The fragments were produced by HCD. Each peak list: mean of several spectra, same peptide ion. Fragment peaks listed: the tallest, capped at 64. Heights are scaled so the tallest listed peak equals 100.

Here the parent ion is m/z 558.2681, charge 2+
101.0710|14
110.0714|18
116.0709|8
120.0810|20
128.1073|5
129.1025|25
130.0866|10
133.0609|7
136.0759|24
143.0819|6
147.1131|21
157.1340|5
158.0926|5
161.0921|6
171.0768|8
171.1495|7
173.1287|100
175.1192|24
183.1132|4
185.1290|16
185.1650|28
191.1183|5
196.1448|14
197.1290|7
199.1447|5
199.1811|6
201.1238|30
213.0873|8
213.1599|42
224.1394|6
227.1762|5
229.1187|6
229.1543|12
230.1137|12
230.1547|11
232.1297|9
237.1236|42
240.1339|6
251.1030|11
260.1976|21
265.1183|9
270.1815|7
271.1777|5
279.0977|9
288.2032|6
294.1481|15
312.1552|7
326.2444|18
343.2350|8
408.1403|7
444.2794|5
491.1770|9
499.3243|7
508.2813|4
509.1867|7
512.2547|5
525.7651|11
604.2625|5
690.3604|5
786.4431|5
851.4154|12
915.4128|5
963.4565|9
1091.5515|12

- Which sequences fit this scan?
  TVDYETLM(+15.99)K [99%]

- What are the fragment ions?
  [(129.1025, "y1-H2O"), (130.0866, "y1-NH3"), (136.0759, "Y immonium"), (147.1131, "y1"), (173.1287, "a2"), (183.1132, "b2-H2O"), (201.1238, "b2"), (230.1547, "y2-CH4SO"), (294.1481, "y2"), (343.2350, "y3-CH4SO"), (408.1403, "DYE internal"), (444.2794, "y4-CH4SO"), (508.2813, "y4"), (509.1867, "DYET internal"), (851.4154, "y7-CH4SO"), (915.4128, "y7")]

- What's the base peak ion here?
  The ion at m/z 173.1287 is a2, corresponding to the first 2 residues (TV), charge 1+, minus CO.